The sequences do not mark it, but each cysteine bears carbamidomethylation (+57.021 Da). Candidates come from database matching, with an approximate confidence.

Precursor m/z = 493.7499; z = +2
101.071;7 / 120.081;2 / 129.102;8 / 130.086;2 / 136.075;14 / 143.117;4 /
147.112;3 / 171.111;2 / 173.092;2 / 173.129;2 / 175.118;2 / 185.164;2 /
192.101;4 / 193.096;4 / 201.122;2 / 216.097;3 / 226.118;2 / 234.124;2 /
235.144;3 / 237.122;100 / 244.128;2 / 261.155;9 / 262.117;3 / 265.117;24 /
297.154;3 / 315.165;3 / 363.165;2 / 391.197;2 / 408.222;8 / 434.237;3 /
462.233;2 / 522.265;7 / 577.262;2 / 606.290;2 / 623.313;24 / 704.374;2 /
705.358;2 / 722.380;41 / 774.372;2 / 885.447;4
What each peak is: 147.112 is y1, 261.155 is y2, 408.222 is y3, 522.265 is y4, 623.313 is y5, 722.380 is y6, 885.447 is y7, 265.117 is b2, 129.102 is y1-H2O, 130.086 is y1-NH3, 244.128 is y2-NH3, 391.197 is y3-NH3, 606.290 is y5-NH3, 704.374 is y6-H2O, 705.358 is y6-NH3, 237.122 is a2, 173.129 is int VT-CO, 201.122 is int VT, 216.097 is int TN, 234.124 is int NF-CO, 262.117 is int NF, 297.154 is int VTN-H2O, 315.165 is int VTN, 363.165 is int TNF, 462.233 is int VTNF, 120.081 is immonium F, 136.075 is immonium Y
Call: TYVTNFNK
Match probability: 0.99
Not ruled out: none
PTMs: none; Bond coverage: 7 of 7; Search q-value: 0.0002; Protein: Cullin family profile domain-containing protein (AXG93_1175s1200, A0A176VMM1); Species: Marchantia polymorpha; Observed mass: 985.485 Da; Order not shown by the fragments: none

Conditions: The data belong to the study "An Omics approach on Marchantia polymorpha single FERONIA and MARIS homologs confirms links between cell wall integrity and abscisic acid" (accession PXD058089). The specimen is from Marchantia polymorpha. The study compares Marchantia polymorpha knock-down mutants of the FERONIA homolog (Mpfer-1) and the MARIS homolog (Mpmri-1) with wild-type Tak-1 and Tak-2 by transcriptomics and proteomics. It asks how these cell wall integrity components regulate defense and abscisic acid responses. Sample details: run type: fraction series; material: thallus with rhizoids; pooled conditions: Tak-1, Tak-2, Mpfer-1, Mpmri-1; extract: strong cation exchange fractionation; fraction: SCX fraction 6. Protein digestion was performed with trypsin. Instrument: Q Exactive Plus; fragmentation: HCD.